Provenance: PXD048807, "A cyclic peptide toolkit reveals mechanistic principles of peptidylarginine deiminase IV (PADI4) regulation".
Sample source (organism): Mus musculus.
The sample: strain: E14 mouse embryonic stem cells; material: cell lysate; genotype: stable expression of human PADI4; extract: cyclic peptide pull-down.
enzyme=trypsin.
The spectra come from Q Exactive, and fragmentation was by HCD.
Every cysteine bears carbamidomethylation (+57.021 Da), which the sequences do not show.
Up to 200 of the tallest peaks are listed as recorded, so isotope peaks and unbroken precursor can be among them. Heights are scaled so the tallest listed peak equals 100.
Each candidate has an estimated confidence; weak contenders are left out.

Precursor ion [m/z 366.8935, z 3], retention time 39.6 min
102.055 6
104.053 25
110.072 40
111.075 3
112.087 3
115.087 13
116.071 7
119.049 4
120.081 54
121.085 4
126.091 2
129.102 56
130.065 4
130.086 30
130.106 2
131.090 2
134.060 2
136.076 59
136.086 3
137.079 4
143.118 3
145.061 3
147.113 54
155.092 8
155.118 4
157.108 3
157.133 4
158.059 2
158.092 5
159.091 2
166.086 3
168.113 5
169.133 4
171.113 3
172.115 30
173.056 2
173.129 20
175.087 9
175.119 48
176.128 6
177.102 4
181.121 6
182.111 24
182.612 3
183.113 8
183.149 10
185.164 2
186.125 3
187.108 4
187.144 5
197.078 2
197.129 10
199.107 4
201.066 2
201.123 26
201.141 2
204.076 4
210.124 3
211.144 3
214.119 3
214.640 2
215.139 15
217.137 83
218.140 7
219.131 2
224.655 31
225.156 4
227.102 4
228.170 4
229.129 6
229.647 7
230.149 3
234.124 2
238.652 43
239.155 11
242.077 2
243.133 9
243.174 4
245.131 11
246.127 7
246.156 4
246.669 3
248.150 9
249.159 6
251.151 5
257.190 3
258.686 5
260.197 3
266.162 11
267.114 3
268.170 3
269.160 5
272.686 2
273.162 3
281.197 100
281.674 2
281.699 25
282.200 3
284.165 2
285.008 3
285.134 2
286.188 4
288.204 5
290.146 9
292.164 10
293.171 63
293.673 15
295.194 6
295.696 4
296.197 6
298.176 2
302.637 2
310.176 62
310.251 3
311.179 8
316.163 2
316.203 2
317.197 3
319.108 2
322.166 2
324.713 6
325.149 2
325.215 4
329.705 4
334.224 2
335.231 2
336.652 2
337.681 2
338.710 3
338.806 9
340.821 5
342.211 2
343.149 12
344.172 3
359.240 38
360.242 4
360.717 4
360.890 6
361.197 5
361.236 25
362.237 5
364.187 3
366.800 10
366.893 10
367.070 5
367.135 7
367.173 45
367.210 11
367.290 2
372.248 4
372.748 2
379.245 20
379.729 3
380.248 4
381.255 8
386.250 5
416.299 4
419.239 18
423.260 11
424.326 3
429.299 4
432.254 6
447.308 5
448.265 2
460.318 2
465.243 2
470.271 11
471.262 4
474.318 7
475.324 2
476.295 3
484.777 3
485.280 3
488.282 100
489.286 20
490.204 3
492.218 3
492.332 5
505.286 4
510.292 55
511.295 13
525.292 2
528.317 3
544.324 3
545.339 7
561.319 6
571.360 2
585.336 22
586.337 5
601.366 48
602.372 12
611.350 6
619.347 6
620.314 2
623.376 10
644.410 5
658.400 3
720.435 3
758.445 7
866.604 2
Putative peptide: HKLPLSLYK
Estimated probability: 0.99
Also possible: none
Elemental formula: C53H87N13O12
Mass error: -0.9 ppm
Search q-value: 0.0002
Protein match: Nucleolar complex protein 4 homolog (Noc4l, Q8BHY2)
Fragment annotation: {"110.072": "immonium H", "111.075": "immonium H 13C", "129.102": "y1-H2O", "130.086": "y1-NH3", "130.106": "y1-H2O 13C", "131.090": "y1-NH3 13C", "136.076": "immonium Y", "137.079": "immonium Y 13C", "147.113": "y1", "181.121": "b3-H2O²⁺", "229.647": "b4-H2O²⁺", "230.149": "b4-H2O²⁺ 13C", "238.652": "b4²⁺", "239.155": "b4²⁺ 13C", "248.150": "b2-H2O", "266.162": "b2", "286.188": "b5-H2O²⁺", "292.164": "y2-H2O", "295.194": "b5²⁺", "295.696": "b5²⁺ 13C", "298.176": "internal PLS", "310.176": "y2", "311.179": "y2 13C", "329.705": "b6-H2O²⁺", "338.710": "b6²⁺", "360.717": "y6²⁺", "360.890": "precursor-H2O³⁺", "361.236": "b3-H2O", "362.237": "b3-H2O 13C", "364.187": "internal SLY", "366.893": "precursor³⁺", "379.245": "b3", "380.248": "b3 13C", "386.250": "b7-H2O²⁺", "423.260": "y3", "476.295": "b4", "510.292": "y4", "511.295": "y4 13C", "623.376": "y5", "658.400": "b6-H2O", "720.435": "y6"}